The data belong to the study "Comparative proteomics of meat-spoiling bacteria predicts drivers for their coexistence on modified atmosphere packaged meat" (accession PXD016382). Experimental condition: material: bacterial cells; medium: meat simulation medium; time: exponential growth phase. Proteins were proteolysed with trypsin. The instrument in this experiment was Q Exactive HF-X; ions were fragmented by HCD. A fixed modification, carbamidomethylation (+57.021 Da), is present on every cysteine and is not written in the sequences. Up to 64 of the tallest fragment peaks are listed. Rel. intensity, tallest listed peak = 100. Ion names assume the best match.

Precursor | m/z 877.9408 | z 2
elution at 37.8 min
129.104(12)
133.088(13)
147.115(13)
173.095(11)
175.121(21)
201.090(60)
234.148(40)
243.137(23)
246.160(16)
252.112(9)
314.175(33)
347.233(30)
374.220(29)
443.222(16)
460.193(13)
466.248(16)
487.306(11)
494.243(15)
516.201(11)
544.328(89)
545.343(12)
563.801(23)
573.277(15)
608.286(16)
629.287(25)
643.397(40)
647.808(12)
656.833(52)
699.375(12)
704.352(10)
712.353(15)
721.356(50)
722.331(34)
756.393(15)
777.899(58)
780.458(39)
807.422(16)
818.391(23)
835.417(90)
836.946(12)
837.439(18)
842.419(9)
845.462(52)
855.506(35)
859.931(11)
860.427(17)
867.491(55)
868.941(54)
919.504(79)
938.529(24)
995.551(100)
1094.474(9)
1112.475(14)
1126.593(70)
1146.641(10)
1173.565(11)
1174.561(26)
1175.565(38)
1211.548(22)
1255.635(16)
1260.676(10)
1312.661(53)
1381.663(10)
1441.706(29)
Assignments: 175.121 = y1 +R, 246.160 = y2 +A, 374.220 = y3 +Q, 487.306 = y4 +L, 544.328 = y5 +G, 643.397 = y6 +V, 780.458 = y7 +H, 867.491 = y8 +S, 938.529 = y9 +A, 995.551 = y10 +G, 1126.593 = y11 +M, 563.801 = y11^2, 1255.635 = y12 +E, 1312.661 = y13 +G, 656.833 = y13^2, 1441.706 = y14 +E, 721.356 = y14^2, 777.899 = y15^2 +I, 842.419 = y16^2 +E, 201.090 = b2 +AE, 314.175 = b3 +I, 443.222 = b4 +E, 629.287 = b6 +GE, 1112.475 = b11, 1211.548 = b12 +V, 1381.663 = b14 +GL, 712.353 = y14-H2O^2, 1094.474 = b11-H2O, 173.095 = a2, 868.941 = prec-H2O^2, 243.137 = int EI
Ranking:
1) AEIEGEMGASHVGLQAR [secure]
Mods: none; Monoisotopic mass: 1753.8417 Da; Explained intensity: 59%; Protein: Protein RecA (recA, A0AAW8R8I8); Taxon: Carnobacterium divergens; Precursor neutral mass: 1753.867 Da; Residues whose order the peaks leave open: none